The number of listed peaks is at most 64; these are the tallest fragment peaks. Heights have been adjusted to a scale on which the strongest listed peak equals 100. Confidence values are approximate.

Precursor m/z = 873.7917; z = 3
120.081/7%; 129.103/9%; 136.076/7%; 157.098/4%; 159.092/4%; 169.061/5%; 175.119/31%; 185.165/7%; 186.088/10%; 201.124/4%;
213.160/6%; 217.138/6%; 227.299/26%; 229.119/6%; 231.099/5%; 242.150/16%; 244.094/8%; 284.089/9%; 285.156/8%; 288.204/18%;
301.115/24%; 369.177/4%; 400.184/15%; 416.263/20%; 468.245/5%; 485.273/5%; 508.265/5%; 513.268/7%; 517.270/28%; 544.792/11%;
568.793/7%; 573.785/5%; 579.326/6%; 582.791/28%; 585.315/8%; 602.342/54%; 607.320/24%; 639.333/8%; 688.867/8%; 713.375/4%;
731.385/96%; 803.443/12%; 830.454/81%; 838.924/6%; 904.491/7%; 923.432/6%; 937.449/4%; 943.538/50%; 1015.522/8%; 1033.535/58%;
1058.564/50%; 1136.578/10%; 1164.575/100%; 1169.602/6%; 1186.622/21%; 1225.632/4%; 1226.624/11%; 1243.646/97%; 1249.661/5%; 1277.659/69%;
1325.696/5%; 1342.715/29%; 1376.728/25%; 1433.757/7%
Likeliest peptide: LQVEHPVTEMIVGQDLVEWQIR
Certainty: 99%
Molecular formula: C117H187N31O35S
Monoisotopic mass: 2618.3527 Da
Explained intensity: 91%
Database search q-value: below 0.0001
Observed mass: 2618.353 Da
Order not fixed by the main ion series: L1-Q2, V3-H5, P6-V7
Fragment ions:
129.10 → VG-CO internal
157.10 → VG internal
159.09 → Imm-W
175.12 → y1
185.17 → IV-CO internal
186.09 → GQ internal
201.12 → VT internal
213.16 → IV internal
229.12 → VE internal
231.10 → TE internal
242.15 → b2
244.09 → QD internal
285.16 → VGQ internal
288.20 → y2
301.12 → GQD internal
400.18 → VGQD internal
416.26 → y3
508.27 → b9-H2O++
517.27 → b9++
573.79 → b10-H2O++
579.33 → a5
582.79 → b10++
585.32 → y4-NH3
602.34 → y4
607.32 → b5
639.33 → b11++
688.87 → b12++
713.38 → y5-H2O
731.39 → y5
803.44 → b7
830.45 → y6
838.92 → b15++
904.49 → b8
943.54 → y7
1015.52 → b9-H2O
1033.54 → b9
1058.56 → y8
1136.58 → a10
1164.58 → b10
1169.60 → y9-NH3
1186.62 → y9
1225.63 → y10-H2O
1226.62 → y10-NH3
1243.65 → y10
1249.66 → a11
1277.66 → b11
1325.70 → y11-NH3
1342.72 → y11
1376.73 → b12
1433.76 → b13

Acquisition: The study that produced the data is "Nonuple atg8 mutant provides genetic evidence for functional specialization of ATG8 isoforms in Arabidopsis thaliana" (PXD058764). Species of origin: Arabidopsis thaliana. Sample conditions: strain: Col-0; material: seedlings, 7-day-old; extract: streptavidin pull-down of biotinylated proteins, on-bead trypsin digest. Digestion of the proteins employed trypsin. Acquisition: HCD on Orbitrap Exploris 480.